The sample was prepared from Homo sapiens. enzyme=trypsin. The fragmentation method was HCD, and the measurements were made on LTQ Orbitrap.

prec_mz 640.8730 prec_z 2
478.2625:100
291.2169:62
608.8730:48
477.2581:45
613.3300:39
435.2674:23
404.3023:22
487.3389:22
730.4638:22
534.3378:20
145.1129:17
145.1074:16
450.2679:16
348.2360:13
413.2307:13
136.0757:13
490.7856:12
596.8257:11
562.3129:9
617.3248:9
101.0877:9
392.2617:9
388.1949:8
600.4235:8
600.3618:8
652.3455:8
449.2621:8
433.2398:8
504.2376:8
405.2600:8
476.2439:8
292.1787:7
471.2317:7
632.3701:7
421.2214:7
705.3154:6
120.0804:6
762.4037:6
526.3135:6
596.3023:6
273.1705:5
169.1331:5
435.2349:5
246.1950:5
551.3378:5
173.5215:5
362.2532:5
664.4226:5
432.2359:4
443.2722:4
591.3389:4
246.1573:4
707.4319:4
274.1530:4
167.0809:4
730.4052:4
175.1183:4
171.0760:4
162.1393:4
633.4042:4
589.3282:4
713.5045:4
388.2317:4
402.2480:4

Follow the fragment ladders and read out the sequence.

The neutral mass is 1279.731 Da for the 2+ precursor at m/z 640.8730.

y ladder as read from the C-terminus, with water plus a proton (19.018) as the base:
y1 291.2169: +272.1991 = K(+144.10)
y2 404.3023: +113.0854 = L/I
y3 551.3378: +147.0355 = M(+15.99)
y4 664.4226: +113.0848 = L/I
The last y ion falls 616.32 short of MH+, which corresponds to an unread stretch

The b ions, taken from the N-terminus, build up from a proton (1.007):
b1 273.1705: +272.1632 = Q with the terminal +144.10
b3 504.2376: +231.0671 = a gap consistent with A + C(+57.02)
b4 617.3248: +113.0872 = L/I
b5 730.4052: +113.0804 = L/I
From the end of the b ladder to the whole peptide (MH+, less water): 532.32 = an unread stretch

Reading, N- to C-terminus: [iTRAQ4plex]-Q(231.0671 Da)LLM[Oxidation]LK[iTRAQ4plex] (unresolved stretches are given as masses). L stands for leucine or isoleucine, which have the same mass.

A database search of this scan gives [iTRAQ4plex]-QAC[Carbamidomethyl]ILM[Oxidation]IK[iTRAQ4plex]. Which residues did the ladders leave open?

231.0671 = AC[Carbamidomethyl] (calculated 231.068)
Peptide mass: 1279.724 Da (calculated).

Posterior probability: 0.90
What each peak is: 273.1705 (b1), 291.2169 (y1), 404.3023 (y2), 476.2439 (a3), 487.3389 (y3-CH4SO), 504.2376 (b3), 551.3378 (y3), 589.3282 (a4), 600.4235 (y4-CH4SO), 608.8730 (prec-CH4SO^2), 617.3248 (b4), 664.4226 (y4), 713.5045 (y5-CH4SO), 730.4052 (b5)